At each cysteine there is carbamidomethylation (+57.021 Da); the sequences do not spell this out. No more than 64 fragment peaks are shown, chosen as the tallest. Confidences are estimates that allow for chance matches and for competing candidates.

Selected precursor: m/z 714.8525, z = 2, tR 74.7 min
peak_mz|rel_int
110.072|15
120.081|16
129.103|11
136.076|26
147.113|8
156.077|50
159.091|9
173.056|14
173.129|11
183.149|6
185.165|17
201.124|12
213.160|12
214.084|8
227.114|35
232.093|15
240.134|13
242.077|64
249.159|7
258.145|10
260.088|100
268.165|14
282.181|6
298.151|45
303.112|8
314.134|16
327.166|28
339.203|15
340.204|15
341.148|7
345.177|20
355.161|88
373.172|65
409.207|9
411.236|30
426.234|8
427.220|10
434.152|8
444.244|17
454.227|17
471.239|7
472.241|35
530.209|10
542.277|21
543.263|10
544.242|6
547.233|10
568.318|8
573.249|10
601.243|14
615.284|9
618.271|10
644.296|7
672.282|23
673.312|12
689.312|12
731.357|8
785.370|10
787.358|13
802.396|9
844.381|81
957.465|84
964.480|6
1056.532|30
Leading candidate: DGSLVLGNMMLAAH
Estimated confidence: very high, 99%
Mods: none | Chemical formula: C60H101N17O19S2 | Calculated monoisotopic mass: 1427.6901 Da | Error: +0.2 ppm | Source protein: 6,7-dihydropteridine reductase (PBR_2298, D8DU33) | Protein's organism: Segatella baroniae | Termini: one end was not made by the enzyme
Peaks accounted for: 260.088 = b3, 355.161 = b4-H2O, 957.465 = y9, 844.381 = y8, 373.172 = b4, 242.077 = b3-H2O, 156.077 = y1, 298.151 = y3, 472.241 = b5, 227.114 = y2, 411.236 = y4, 1056.532 = y10, 542.277 = y5, 345.177 = a4, 454.227 = b5-H2O, 185.165 = internal LV-CO, 444.244 = a5, 232.093 = a3, 110.072 = imm H, 173.056 = b2, 240.134 = internal GSL-H2O, 787.358 = y7, 213.160 = internal LV, 673.312 = y6, 201.124 = internal SL, 173.129 = internal SL-CO, 258.145 = internal GSL, 303.112 = internal GNM, 434.152 = internal GNMM

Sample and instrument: The origin of the sample is Segatella baroniae B14. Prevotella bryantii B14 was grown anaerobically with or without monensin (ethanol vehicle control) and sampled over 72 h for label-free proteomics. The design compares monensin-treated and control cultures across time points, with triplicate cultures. Sample conditions: strain: B14; material: cells; medium: M2-B. Enzyme used for proteolysis: trypsin. Spectra were acquired by HCD fragmentation; the instrument was Q Exactive HF.